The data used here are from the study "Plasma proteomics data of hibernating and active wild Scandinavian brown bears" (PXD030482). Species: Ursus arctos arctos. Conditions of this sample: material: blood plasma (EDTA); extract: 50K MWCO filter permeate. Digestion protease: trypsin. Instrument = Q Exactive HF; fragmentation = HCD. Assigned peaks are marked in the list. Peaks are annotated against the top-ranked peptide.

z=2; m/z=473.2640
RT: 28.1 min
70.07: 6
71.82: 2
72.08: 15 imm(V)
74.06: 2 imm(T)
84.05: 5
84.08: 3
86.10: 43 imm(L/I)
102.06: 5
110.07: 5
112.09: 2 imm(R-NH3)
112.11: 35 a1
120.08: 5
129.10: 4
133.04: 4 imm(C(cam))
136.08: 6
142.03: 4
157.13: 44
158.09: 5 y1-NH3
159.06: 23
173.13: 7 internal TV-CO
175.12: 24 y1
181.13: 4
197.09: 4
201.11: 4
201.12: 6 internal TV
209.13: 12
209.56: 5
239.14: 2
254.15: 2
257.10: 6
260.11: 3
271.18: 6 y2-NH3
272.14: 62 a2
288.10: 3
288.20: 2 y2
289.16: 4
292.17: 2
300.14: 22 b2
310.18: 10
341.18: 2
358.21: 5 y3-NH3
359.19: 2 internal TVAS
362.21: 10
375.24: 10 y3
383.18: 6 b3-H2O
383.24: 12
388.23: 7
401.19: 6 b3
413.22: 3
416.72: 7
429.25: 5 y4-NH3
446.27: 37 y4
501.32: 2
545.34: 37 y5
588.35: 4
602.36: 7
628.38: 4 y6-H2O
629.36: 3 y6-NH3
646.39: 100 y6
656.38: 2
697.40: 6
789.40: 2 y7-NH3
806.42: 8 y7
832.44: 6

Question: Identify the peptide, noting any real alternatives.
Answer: [+26.0157]-LC[+57.0215]TVASLR
Probability: 90%

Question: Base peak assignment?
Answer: m/z 646.39 is due to y6, that is, the last 6 residues (TVASLR), charge 1+.

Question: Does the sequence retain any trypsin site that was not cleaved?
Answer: None.

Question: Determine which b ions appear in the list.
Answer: b2 and b3.

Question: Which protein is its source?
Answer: Albumin (ALB, A0A452QRW5, Ursus americanus), residues 95 to 102; the same sequence is also encoded elsewhere (other genes: 1).